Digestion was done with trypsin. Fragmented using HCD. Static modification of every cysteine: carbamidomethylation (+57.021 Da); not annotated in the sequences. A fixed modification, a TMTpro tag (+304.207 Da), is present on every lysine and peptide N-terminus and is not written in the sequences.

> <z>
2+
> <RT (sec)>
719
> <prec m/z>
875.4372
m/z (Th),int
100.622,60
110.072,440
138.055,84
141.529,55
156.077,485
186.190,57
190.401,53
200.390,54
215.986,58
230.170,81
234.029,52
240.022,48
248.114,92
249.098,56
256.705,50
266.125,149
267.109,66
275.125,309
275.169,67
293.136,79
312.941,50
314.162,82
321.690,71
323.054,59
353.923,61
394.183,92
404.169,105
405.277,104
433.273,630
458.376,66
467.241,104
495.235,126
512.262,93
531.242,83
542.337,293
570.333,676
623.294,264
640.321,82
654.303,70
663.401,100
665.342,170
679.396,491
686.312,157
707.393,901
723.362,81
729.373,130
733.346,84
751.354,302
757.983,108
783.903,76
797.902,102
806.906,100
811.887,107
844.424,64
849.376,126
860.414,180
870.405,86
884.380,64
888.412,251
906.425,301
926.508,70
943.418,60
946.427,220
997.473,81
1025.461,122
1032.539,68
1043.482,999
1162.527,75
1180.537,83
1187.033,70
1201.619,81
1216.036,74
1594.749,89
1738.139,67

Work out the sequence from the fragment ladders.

The uncharged mass of the precursor at m/z 875.4372 (2+) is 1748.860 Da.

The y ions, taken from the C-terminus, build up from water plus a proton (19.018):
y1 156.077: +137.059 = H
y2 293.136: +137.059 = H
y ion 686.312: +393.176 = an unread stretch
y ion 849.376: +163.064 = Y
y ion 946.427: +97.051 = P
y ion 1043.482: +97.055 = P
y ion 1180.537: +137.055 = H
MH+ exceeds the last y ion by 569.33, corresponding to a gap that may be H + Q, after taking off the terminal +304.21 (this step gives no order)

The b series is read from the N-terminus and starts from a proton (1.007):
b1 433.273: +432.266 = Q with the terminal +304.21
b2 570.333: +137.060 = H
b3 707.393: +137.060 = H
b ion 1201.619: +494.226 = an unread stretch

Across the two ladders, b 1201.619 to the complement of y 686.312: 137.06 = H
Across the two ladders, b 1201.619 to the complement of y 293.136: 256.12 = perhaps Q + Q

Partial sequence: QHHPPYH(256.12 Da)HH.

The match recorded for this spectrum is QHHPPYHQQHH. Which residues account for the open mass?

QQ weighs 256.117, for the gap of 256.12.
Peptide mass: 1748.857 Da (calculated).

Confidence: firm, 99%
Peak assignments:
156.08 → y1+
293.14 → y2+
686.31 → y5+
849.38 → y6+
946.43 → y7+
1043.48 → y8+
1180.54 → y9+
433.27 → b1+
570.33 → b2+
707.39 → b3+
1201.62 → b7+
665.34 → b8++
729.37 → b9++
797.90 → b10++
275.13 → y2-H2O+
404.17 → y3-NH3+
531.24 → y4-H2O+
405.28 → a1+
542.34 → a2+
679.40 → a3+
266.13 → internal HQ
394.18 → internal HQQ
495.24 → internal HPPY
623.29 → internal PPYHQ
654.30 → internal PYHQQ
751.35 → internal PPYHQQ
110.07 → Imm-H